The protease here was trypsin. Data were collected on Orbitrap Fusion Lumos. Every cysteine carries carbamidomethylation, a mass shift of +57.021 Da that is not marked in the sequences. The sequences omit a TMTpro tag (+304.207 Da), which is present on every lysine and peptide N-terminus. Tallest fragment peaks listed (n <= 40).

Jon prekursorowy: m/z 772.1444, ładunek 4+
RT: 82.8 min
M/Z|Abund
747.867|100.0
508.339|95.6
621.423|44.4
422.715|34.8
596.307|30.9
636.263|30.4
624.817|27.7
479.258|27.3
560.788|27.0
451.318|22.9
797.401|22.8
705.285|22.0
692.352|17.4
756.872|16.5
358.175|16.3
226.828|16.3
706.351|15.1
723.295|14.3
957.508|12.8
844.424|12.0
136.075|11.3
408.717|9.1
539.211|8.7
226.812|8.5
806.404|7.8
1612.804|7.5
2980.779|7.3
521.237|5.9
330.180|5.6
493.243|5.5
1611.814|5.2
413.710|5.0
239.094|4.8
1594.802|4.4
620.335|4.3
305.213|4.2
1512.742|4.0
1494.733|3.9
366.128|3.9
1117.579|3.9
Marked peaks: 451.318 y1 +K, 508.339 y2 +G, 621.423 y3 +I, 1117.579 y7, 620.335 b2 +WE, 844.424 b4 +SH, 422.715 b4^2+, 957.508 b5 +I, 479.258 b5^2+, 560.788 b6^2+ +Y, 596.307 b7^2+ +A, 624.817 b8^2+ +G, 706.351 b9^2+ +Y, 1512.742 b10 +T, 756.872 b10^2+, 1611.814 b11 +V, 806.404 b11^2+, 413.710 b4-H2O^2+, 1494.733 b10-H2O, 747.867 b10-H2O^2+, 797.401 b11-H2O^2+, 358.175 int. PPY, 366.128 int. YDS, 521.237 int. PPYY, 539.211 int. PYYD, 636.263 int. PPYYD, 723.295 int. PPYYDS, 136.075 imm Y, 305.213 whole tag, 1612.804 b11 M+1
Suggested sequence: WESHIYAGYTVPPYYDSMIGK
Confidence: confident
Formula: C133[13C]14H211N27[15N]4O39S
Theoretical neutral mass: 3084.5552 Da
Precursor error: -2.2 ppm
Share of listed intensity explained: 86%
Neutral mass: 3084.548 Da
Residues whose order the peaks leave open: W1-E2, S3-H4, P12-Y14, Y15-M18